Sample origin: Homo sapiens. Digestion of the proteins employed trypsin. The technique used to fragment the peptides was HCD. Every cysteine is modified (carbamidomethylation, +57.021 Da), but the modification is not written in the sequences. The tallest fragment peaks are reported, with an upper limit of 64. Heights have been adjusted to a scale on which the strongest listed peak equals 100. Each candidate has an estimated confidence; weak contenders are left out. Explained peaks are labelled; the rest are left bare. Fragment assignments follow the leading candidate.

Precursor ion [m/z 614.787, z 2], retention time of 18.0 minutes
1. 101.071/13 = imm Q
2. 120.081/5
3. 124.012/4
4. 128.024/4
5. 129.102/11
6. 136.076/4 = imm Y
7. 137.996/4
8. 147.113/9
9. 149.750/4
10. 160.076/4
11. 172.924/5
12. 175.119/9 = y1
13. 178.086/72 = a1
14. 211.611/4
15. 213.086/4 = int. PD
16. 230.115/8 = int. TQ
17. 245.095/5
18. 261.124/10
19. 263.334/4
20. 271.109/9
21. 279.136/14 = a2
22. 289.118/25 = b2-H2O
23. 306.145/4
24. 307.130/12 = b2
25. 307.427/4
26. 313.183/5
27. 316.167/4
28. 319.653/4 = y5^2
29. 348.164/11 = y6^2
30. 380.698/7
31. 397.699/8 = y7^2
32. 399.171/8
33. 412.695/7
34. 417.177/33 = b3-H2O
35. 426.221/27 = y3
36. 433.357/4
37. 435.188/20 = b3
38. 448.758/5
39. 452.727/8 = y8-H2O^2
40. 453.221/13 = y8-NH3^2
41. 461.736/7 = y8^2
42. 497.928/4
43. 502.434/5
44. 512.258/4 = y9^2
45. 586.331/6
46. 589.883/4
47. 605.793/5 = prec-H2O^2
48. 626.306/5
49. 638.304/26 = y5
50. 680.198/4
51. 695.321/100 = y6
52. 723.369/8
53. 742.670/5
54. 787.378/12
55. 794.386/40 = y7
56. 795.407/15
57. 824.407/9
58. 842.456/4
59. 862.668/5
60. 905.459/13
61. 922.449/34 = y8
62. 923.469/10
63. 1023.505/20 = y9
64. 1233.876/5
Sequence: [Acetyl]-YTQVGPDHNR
Certainty: 99%
Modified residues: acetylation on the N-terminus | Calculated mass: 1227.5632 Da | Share of listed intensity explained: 68% | Bonds covered: 7 of 9 | Protein: ATP-dependent RNA helicase A (DHX9, Q08211) | Protein positions: 200-209 | Organism: Homo sapiens | Order taken from the database: P6-D7, H8-N9